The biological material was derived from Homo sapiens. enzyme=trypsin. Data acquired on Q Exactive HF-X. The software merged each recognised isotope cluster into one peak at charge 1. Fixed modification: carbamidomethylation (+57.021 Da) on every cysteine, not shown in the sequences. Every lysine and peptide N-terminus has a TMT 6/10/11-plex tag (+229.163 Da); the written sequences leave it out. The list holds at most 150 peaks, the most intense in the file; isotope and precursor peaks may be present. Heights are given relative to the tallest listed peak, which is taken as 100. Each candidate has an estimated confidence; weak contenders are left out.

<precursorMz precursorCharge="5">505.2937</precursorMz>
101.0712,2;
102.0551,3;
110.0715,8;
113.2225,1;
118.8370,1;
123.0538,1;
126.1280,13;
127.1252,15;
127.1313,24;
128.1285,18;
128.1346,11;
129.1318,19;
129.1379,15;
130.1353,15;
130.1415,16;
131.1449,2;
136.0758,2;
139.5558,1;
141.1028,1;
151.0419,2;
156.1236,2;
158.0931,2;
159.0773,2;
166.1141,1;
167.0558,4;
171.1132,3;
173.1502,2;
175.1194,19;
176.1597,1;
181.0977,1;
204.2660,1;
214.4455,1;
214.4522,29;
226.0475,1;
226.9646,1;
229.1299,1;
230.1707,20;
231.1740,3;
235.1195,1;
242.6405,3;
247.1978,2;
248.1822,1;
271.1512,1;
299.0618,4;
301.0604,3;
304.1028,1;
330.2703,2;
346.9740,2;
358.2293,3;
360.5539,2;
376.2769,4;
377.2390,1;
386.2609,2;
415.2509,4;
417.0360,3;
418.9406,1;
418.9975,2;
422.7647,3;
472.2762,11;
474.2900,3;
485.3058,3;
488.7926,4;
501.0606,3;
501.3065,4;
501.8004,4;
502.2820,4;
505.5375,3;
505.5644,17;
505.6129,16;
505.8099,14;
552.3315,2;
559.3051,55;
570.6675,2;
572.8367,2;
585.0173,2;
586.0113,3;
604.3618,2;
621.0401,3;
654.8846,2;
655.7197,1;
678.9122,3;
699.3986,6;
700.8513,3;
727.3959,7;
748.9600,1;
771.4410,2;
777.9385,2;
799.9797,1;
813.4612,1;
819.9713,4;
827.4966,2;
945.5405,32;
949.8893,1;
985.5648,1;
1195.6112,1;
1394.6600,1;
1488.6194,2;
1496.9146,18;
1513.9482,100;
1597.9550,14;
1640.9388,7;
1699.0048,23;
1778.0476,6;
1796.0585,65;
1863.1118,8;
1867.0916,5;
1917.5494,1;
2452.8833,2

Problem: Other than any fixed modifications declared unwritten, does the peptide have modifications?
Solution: No reportable modification.

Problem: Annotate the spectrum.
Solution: 175.1194 y1 +R, 422.7647 y5++, 501.8004 y7++ +GT, 1496.9146 y9 +HK, 748.9600 y9++, 1597.9550 y10 +T, 1699.0048 y11 +T, 1796.0585 y12 +P, 1867.0916 y13 +A, 358.2293 b1 +Q, 415.2509 b2 +G, 502.2820 b3 +S, 559.3051 b4 +G, 727.3959 b6 +PA, 158.0931 y1-NH3, 271.1512 y2-H2O, 827.4966 y5-NH3, 985.5648 y7-NH3, 1778.0476 y12-H2O, 474.2900 a3, 699.3986 a6, 159.0773 internal GT, 101.0712 Q immonium, 110.0715 H immonium, 230.1707 tag ion, 126.1280 tag reporter, 127.1252 tag reporter, 127.1313 tag reporter, 128.1285 tag reporter, 128.1346 tag reporter, 129.1318 tag reporter, 129.1379 tag reporter, 130.1353 tag reporter, 130.1415 tag reporter, 131.1449 tag reporter, 231.1740 tag ion iso1

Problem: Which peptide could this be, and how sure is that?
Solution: QGSGPAPTTHKGTPKTNR
Confidence in the match: 99%

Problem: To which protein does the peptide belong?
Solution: Spastin (SPAST, Q9UBP0), residues 280 to 297.

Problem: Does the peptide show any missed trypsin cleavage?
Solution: Missed cleavages: 2; C-terminal to K11 and K15.